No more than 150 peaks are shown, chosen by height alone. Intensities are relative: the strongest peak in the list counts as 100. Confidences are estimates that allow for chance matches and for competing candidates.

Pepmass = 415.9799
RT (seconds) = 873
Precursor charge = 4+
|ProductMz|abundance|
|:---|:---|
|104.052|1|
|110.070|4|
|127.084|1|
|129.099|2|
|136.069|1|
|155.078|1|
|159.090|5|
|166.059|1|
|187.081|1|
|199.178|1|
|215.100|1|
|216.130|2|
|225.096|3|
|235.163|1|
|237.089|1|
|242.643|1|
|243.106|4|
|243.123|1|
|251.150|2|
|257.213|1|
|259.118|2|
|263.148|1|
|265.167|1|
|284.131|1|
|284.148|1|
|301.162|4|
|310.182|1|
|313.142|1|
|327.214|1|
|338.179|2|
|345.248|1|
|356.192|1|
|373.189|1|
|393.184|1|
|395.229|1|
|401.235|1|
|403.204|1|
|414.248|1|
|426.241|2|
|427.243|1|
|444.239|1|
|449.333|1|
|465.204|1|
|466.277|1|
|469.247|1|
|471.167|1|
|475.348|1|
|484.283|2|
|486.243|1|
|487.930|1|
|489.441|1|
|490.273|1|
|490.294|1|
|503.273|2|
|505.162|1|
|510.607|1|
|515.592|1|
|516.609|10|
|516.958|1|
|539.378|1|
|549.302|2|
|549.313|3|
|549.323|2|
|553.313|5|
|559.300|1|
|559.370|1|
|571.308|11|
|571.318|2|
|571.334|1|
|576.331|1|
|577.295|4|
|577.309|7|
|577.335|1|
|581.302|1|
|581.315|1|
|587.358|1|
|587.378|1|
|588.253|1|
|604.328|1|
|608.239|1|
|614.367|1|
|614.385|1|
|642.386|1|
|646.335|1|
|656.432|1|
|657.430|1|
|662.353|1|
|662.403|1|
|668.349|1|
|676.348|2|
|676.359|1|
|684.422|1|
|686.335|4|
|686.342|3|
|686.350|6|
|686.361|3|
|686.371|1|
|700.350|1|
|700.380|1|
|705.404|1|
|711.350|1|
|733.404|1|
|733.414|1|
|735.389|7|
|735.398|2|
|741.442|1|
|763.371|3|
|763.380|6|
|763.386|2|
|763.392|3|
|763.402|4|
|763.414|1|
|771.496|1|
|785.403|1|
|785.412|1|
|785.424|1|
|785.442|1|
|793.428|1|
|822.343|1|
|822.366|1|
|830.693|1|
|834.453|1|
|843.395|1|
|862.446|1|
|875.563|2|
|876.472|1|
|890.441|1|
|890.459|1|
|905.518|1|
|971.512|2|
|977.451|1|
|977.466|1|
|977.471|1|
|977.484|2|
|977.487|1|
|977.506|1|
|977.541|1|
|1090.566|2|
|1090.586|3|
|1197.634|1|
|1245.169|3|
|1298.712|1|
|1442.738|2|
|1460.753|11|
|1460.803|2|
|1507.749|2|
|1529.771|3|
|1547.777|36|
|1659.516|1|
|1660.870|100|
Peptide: LSGRLYWVDSKLHS
Certainty: high
Molecular formula: C76H117N21O21
Calculated monoisotopic mass: 1659.8733 Da
Error: +10.3 ppm
Cleavages seen: 10 of 13
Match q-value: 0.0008
Protein match: Low-density lipoprotein receptor (LDLR, P01130)
Location: 571-584
Organism: Homo sapiens
Ions assigned:
ion	m/z
immonium H	110.07
immonium W	159.09
y2-H2O	225.10
y4++	242.64
y2	243.11
SGR internal	301.16
GRL internal	327.21
y3-H2O	338.18
y3	356.19
b4	414.25
DSKL internal	444.24
y4-H2O	466.28
y4	484.28
y8++	486.24
GRLY internal	490.27
y13+++	516.61
y5-H2O	553.31
y5	571.32
y6-H2O	668.35
y6	686.35
y7	785.42
b7	876.47
y8	971.51
b9	1090.57
y12-H2O	1442.74
y12	1460.75
y13-H2O	1529.77
y13	1547.78
p	1660.87

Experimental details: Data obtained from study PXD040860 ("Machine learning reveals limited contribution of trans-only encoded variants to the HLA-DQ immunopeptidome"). Origin (species): Homo sapiens. Sample conditions: run type: fraction series; strain: IHW09061; material: HLA-homozygous B lymphoblastoid cells; medium: RPMI with 15% fetal bovine serum and sodium pyruvate; extract: HLA-DQ-bound peptides (SPVL3 antibody affinity eluate); fraction: RP-HPLC fraction 21. Digestion protocol: none (no protease). Data acquired on TripleTOF 5600.